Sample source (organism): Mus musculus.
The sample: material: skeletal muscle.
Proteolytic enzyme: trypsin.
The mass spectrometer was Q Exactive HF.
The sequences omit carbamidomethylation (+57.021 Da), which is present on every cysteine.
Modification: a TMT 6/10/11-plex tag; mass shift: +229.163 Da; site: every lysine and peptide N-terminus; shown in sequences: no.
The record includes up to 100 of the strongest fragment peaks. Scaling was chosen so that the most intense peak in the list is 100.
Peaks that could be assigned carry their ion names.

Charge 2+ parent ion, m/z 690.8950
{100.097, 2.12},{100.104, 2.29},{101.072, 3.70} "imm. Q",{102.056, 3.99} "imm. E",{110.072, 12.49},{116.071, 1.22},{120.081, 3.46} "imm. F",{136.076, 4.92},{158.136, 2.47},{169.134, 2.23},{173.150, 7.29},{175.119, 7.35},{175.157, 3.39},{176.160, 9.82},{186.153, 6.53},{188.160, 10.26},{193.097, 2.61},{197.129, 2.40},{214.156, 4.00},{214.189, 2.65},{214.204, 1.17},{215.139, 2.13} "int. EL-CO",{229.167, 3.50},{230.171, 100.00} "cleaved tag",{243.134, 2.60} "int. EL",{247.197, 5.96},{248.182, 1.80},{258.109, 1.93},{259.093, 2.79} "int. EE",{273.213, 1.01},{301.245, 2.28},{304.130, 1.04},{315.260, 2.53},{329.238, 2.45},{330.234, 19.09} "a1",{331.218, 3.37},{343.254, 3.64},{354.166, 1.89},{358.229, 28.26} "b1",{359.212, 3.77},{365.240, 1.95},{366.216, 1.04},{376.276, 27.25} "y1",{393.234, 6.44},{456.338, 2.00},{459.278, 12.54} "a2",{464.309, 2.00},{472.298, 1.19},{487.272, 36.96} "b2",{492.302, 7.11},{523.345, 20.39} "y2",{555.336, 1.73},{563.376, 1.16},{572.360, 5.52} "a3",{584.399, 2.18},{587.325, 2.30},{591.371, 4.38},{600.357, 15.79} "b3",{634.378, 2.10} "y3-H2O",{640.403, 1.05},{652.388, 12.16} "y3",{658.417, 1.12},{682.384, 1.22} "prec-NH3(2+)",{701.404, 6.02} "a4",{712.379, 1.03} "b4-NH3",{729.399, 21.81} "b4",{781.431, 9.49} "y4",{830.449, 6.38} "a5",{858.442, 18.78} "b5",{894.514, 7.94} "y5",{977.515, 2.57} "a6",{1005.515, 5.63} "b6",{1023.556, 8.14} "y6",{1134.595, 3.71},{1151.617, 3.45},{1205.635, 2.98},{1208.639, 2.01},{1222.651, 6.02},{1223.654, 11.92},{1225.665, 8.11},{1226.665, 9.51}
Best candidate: QELEEFK (prob. 0.99)
Mods: only the fixed ones | Elemental formula: C57[13C]8H103N11[15N]2O19 | Monoisotopic mass: 1379.7702 Da | Precursor mass error: +3.8 ppm | Species: Mus musculus | Measured neutral mass: 1379.775 Da